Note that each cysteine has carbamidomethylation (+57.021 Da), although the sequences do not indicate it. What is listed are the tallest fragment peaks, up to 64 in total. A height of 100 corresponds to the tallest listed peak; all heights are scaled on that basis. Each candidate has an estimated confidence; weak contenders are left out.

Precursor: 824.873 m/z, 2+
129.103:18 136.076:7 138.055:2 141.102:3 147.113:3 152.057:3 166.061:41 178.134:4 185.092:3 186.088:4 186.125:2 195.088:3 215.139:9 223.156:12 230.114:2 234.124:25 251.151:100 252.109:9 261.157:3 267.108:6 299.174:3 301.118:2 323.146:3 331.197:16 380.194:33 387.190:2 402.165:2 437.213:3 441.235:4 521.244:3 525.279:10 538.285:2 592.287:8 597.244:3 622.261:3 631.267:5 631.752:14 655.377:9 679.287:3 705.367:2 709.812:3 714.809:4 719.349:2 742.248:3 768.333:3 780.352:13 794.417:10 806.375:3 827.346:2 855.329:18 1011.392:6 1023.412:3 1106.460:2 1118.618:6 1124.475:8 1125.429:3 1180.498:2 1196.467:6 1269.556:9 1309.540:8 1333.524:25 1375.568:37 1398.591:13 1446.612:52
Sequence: IHEGCEEPATHNALA
Confidence: secure
Modified residues: only the fixed ones | Chemical formula: C68H105N21O25S | Calculated mass: 1647.7311 Da | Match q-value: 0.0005 | Measured neutral mass: 1647.731 Da | Specificity: one end was not made by the enzyme
Ion assignments: y5 at 525.279 | y8 at 794.417 | y12 at 1269.556 | y13 at 1398.591 | y14^2+ at 768.333 | b2 at 251.151 | b3 at 380.194 | b4 at 437.213 | b5 at 597.244 | b7 at 855.329 | b9 at 1023.412 | b10 at 1124.475 | b11^2+ at 631.267 | b12 at 1375.568 | b13 at 1446.612 | b14^2+ at 780.352 | b10-H2O at 1106.460 | b11-H2O^2+ at 622.261 | b12-H2O^2+ at 679.287 | b13-H2O^2+ at 714.809 | a2 at 223.156 | internal NA at 186.088 | internal HN at 252.109 | internal HE at 267.108 | internal NAL at 299.174 | internal HNA at 323.146 | internal PATHN at 521.244 | internal PATHNA at 592.287

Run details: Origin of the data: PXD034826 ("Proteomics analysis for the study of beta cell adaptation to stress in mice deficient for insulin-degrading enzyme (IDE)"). The sample analysed here came from Mus musculus. Experimental condition: strain: NOD; material: pancreatic islets. The peptides come from proteins digested with trypsin. Instrument | timsTOF. Note that fragments of known charge are reported as if singly charged.